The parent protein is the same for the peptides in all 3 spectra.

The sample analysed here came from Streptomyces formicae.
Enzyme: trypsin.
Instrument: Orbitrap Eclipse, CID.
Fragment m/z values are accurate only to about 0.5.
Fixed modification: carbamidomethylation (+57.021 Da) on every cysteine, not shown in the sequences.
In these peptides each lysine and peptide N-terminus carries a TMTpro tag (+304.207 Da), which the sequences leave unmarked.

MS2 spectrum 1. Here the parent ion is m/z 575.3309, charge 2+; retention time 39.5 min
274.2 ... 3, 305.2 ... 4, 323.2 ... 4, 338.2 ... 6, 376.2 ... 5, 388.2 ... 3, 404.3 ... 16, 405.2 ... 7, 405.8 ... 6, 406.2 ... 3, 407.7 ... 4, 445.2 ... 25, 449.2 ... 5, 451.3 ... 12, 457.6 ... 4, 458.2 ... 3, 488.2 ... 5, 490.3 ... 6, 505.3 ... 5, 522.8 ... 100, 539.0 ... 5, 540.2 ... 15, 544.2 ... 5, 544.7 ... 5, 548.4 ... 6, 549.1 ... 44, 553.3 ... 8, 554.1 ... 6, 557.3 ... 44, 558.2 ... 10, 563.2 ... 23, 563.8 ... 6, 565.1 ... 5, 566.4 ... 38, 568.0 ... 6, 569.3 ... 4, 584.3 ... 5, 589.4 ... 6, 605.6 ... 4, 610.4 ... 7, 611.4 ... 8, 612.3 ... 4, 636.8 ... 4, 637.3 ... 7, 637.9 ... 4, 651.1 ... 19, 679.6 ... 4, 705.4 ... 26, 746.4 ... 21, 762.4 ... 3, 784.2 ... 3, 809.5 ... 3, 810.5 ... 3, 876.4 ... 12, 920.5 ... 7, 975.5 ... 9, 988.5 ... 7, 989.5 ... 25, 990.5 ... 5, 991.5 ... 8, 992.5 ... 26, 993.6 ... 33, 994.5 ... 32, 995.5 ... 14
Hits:
* VTAEGNVR (almost certain)
What each peak is:
274.2 ... 3 "y2", 305.2 ... 4 "?", 323.2 ... 4 "y6++", 338.2 ... 6 "?", 376.2 ... 5 "a1", 388.2 ... 3 "y3", 404.3 ... 16 "b1", 405.2 ... 7 "?", 405.8 ... 6 "?", 406.2 ... 3 "?", 407.7 ... 4 "?", 445.2 ... 25 "y4", 449.2 ... 5 "?", 451.3 ... 12 "?", 457.6 ... 4 "?", 458.2 ... 3 "?", 488.2 ... 5 "?", 490.3 ... 6 "?", 505.3 ... 5 "b2", 522.8 ... 100 "?", 539.0 ... 5 "?", 540.2 ... 15 "?", 544.2 ... 5 "?", 544.7 ... 5 "?", 548.4 ... 6 "a3", 549.1 ... 44 "?", 553.3 ... 8 "?", 554.1 ... 6 "?", 557.3 ... 44 "?", 558.2 ... 10 "?", 563.2 ... 23 "?", 563.8 ... 6 "?", 565.1 ... 5 "?", 566.4 ... 38 "p-H2O++", 568.0 ... 6 "?", 569.3 ... 4 "?", 584.3 ... 5 "?", 589.4 ... 6 "?", 605.6 ... 4 "?", 610.4 ... 7 "?", 611.4 ... 8 "?", 612.3 ... 4 "?", 636.8 ... 4 "?", 637.3 ... 7 "?", 637.9 ... 4 "?", 651.1 ... 19 "?", 679.6 ... 4 "?", 705.4 ... 26 "b4", 746.4 ... 21 "y7", 762.4 ... 3 "b5", 784.2 ... 3 "?", 809.5 ... 3 "?", 810.5 ... 3 "?", 876.4 ... 12 "b6", 920.5 ... 7 "?", 975.5 ... 9 "b7", 988.5 ... 7 "?", 989.5 ... 25 "?", 990.5 ... 5 "?", 991.5 ... 8 "?", 992.5 ... 26 "?", 993.6 ... 33 "?", 994.5 ... 32 "?", 995.5 ... 14 "?"

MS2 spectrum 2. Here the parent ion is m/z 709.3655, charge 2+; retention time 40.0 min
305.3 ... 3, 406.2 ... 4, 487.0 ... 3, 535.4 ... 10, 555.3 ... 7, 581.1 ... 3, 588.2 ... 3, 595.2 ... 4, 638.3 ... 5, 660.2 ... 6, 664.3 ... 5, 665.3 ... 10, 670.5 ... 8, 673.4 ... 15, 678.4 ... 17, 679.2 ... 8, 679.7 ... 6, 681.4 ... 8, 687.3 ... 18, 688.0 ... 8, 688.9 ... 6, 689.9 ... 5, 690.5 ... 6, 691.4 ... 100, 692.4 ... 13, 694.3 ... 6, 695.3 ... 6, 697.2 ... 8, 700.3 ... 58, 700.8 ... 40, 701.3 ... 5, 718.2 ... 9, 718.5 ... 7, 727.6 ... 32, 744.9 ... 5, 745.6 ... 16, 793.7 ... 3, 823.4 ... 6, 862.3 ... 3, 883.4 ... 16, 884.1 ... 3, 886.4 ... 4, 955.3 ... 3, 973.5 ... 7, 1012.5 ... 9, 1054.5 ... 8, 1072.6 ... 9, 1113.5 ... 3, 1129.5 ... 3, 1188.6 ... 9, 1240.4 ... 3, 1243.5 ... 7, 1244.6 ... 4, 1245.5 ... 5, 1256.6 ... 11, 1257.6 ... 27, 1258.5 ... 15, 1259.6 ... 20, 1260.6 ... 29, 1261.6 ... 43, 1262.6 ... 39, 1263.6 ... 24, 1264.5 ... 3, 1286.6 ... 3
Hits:
* TESTYSVGNR (almost certain)
What each peak is:
305.3 ... 3 "?", 406.2 ... 4 "b1", 487.0 ... 3 "?", 535.4 ... 10 "b2", 555.3 ... 7 "?", 581.1 ... 3 "?", 588.2 ... 3 "?", 595.2 ... 4 "?", 638.3 ... 5 "?", 660.2 ... 6 "?", 664.3 ... 5 "?", 665.3 ... 10 "?", 670.5 ... 8 "?", 673.4 ... 15 "?", 678.4 ... 17 "y6-NH3", 679.2 ... 8 "?", 679.7 ... 6 "?", 681.4 ... 8 "?", 687.3 ... 18 "?", 688.0 ... 8 "?", 688.9 ... 6 "?", 689.9 ... 5 "?", 690.5 ... 6 "?", 691.4 ... 100 "?", 692.4 ... 13 "?", 694.3 ... 6 "?", 695.3 ... 6 "?", 697.2 ... 8 "?", 700.3 ... 58 "p-H2O++", 700.8 ... 40 "?", 701.3 ... 5 "?", 718.2 ... 9 "?", 718.5 ... 7 "?", 727.6 ... 32 "?", 744.9 ... 5 "?", 745.6 ... 16 "?", 793.7 ... 3 "?", 823.4 ... 6 "?", 862.3 ... 3 "?", 883.4 ... 16 "y8", 884.1 ... 3 "?", 886.4 ... 4 "b5", 955.3 ... 3 "?", 973.5 ... 7 "b6", 1012.5 ... 9 "y9", 1054.5 ... 8 "b7-H2O", 1072.6 ... 9 "b7", 1113.5 ... 3 "?", 1129.5 ... 3 "b8", 1188.6 ... 9 "?", 1240.4 ... 3 "?", 1243.5 ... 7 "b9", 1244.6 ... 4 "b9 13C", 1245.5 ... 5 "?", 1256.6 ... 11 "?", 1257.6 ... 27 "?", 1258.5 ... 15 "?", 1259.6 ... 20 "?", 1260.6 ... 29 "?", 1261.6 ... 43 "?", 1262.6 ... 39 "?", 1263.6 ... 24 "?", 1264.5 ... 3 "?", 1286.6 ... 3 "?"

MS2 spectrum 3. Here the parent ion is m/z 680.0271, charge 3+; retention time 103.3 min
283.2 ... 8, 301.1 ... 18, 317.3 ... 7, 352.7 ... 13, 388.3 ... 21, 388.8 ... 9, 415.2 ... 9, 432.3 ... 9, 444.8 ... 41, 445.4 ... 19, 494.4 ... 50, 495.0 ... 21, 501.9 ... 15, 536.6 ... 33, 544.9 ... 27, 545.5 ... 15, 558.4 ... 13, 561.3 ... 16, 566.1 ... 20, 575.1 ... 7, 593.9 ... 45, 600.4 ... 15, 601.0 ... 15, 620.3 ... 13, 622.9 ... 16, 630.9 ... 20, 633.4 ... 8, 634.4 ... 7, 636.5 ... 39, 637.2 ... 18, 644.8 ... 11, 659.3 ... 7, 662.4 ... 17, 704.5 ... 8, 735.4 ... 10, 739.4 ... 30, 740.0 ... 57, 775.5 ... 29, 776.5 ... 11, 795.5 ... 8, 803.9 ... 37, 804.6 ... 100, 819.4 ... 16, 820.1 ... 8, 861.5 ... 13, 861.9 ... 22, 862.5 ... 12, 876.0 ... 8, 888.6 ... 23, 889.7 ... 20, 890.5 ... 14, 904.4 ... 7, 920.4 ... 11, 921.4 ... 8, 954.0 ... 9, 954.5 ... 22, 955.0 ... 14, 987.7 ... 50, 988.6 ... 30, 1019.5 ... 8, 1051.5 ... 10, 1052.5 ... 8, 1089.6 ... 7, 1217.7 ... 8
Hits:
* SQIAALVTEM[Oxidation]LEDGQI (almost certain)
What each peak is:
283.2 ... 8 "?", 301.1 ... 18 "?", 317.3 ... 7 "y3", 352.7 ... 13 "?", 388.3 ... 21 "?", 388.8 ... 9 "?", 415.2 ... 9 "y4-NH3", 432.3 ... 9 "y4", 444.8 ... 41 "b6++", 445.4 ... 19 "?", 494.4 ... 50 "b7++", 495.0 ... 21 "?", 501.9 ... 15 "?", 536.6 ... 33 "?", 544.9 ... 27 "b8++", 545.5 ... 15 "?", 558.4 ... 13 "?", 561.3 ... 16 "y5", 566.1 ... 20 "?", 575.1 ... 7 "?", 593.9 ... 45 "?", 600.4 ... 15 "b9-H2O++", 601.0 ... 15 "?", 620.3 ... 13 "?", 622.9 ... 16 "?", 630.9 ... 20 "?", 633.4 ... 8 "b3", 634.4 ... 7 "?", 636.5 ... 39 "?", 637.2 ... 18 "?", 644.8 ... 11 "?", 659.3 ... 7 "?", 662.4 ... 17 "?", 704.5 ... 8 "b4", 735.4 ... 10 "?", 739.4 ... 30 "b11++", 740.0 ... 57 "?", 775.5 ... 29 "b5", 776.5 ... 11 "b5 13C", 795.5 ... 8 "?", 803.9 ... 37 "b12++", 804.6 ... 100 "?", 819.4 ... 16 "?", 820.1 ... 8 "?", 861.5 ... 13 "?", 861.9 ... 22 "b13++", 862.5 ... 12 "?", 876.0 ... 8 "?", 888.6 ... 23 "b6", 889.7 ... 20 "?", 890.5 ... 14 "?", 904.4 ... 7 "?", 920.4 ... 11 "?", 921.4 ... 8 "?", 954.0 ... 9 "?", 954.5 ... 22 "b15++", 955.0 ... 14 "?", 987.7 ... 50 "b7", 988.6 ... 30 "b7 13C", 1019.5 ... 8 "?", 1051.5 ... 10 "y9", 1052.5 ... 8 "y9 13C", 1089.6 ... 7 "?", 1217.7 ... 8 "b9"

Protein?
Protein PhoH2 (KY5_5154, A0A291QEY8).

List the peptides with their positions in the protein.
TESTYSVGNR (7-16), VTAEGNVR (268-275), SQIAALVTEMLEDGQI (481-496).

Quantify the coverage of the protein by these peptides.
Of the 496 residues in the protein, the peptides cover 34, or 7%.